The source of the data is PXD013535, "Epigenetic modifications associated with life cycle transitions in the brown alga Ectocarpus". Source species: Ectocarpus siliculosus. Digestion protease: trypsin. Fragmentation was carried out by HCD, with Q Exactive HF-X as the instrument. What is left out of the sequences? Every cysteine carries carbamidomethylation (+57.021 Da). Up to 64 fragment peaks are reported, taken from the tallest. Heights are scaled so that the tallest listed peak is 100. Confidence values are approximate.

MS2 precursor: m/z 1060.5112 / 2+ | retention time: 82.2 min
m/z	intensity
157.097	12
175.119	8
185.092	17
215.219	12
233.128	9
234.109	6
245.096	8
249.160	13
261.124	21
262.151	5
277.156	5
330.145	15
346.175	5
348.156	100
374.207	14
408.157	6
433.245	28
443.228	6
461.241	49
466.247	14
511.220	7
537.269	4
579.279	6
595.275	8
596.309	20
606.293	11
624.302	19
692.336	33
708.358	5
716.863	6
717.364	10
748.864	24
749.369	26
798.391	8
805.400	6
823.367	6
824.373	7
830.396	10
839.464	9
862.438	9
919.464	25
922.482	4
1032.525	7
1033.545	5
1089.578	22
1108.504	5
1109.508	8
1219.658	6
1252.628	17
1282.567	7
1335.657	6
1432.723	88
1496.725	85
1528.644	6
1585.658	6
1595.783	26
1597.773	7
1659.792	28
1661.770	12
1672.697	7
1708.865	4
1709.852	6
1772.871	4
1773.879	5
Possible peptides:
1) SPYIYPM[Oxidation]YGLGGLPEGFSR, 0.99
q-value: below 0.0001
From protein: Rab GDP dissociation inhibitor (GDIC1, D8LRP8)
Protein positions: 251-269
Measured neutral mass: 2119.008 Da
Identified fragments:
- 157.097: a2
- 175.119: y1
- 185.092: b2
- 233.128: internal PY-CO
- 245.096: internal PM[Oxidation]
- 249.160: internal YI-CO
- 261.124: internal PY
- 262.151: y2
- 277.156: internal YI
- 330.145: b3-H2O
- 348.156: b3
- 374.207: internal PYI
- 408.157: internal YPM[Oxidation]
- 433.245: a4
- 443.228: b4-H2O
- 461.241: b4
- 466.247: y4
- 537.269: internal PYIY
- 596.309: a5
- 606.293: b5-H2O
- 624.302: b5
- 692.336: y6
- 716.863: y14-CH4SO++
- 748.864: y14++
- 749.369: y14++ iso1
- 830.396: y15++
- 862.438: y8
- 919.464: y9
- 1089.578: y11
- 1252.628: y12
- 1432.723: y14-CH4SO
- 1496.725: y14
- 1595.783: y15-CH4SO
- 1659.792: y15
- 1708.865: y16-CH4SO
- 1772.871: y16
- 1773.879: y16 iso1